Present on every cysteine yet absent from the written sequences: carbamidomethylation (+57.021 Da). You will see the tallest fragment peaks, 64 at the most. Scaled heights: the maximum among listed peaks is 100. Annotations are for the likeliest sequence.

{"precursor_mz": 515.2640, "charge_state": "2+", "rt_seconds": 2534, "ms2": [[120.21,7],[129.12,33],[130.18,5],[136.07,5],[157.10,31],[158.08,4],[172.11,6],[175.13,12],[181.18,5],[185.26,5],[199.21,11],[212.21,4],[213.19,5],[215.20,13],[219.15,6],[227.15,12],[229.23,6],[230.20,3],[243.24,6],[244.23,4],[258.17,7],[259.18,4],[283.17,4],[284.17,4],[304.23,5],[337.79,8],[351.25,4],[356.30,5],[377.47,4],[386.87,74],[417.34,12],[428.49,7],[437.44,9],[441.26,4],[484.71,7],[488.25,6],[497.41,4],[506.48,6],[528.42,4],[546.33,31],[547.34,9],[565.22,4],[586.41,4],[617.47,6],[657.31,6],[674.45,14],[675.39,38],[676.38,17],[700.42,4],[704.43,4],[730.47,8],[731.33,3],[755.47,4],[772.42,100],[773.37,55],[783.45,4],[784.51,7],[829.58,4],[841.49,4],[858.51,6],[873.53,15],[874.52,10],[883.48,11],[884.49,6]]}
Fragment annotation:
- y7, 772.42
- y7^2+, 386.87
- y7 iso1, 773.37
- b2, 129.12
- b9, 883.48
- b5, 488.25
Match: GAEETLGPQK
Confidence in the match: 45%
Lower-ranked matches: RSYREYR (15%)
Another sequence also explains some of the peaks.
Measured neutral mass: 1028.513 Da

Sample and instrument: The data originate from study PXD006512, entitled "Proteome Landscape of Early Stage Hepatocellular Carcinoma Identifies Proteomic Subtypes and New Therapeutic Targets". This one is from Homo sapiens. Proteins were cut into peptides with trypsin. The measurements used Orbitrap Fusion as the mass spectrometer and HCD for fragmentation. MS2 resolution: low (0.5 m/z tolerance).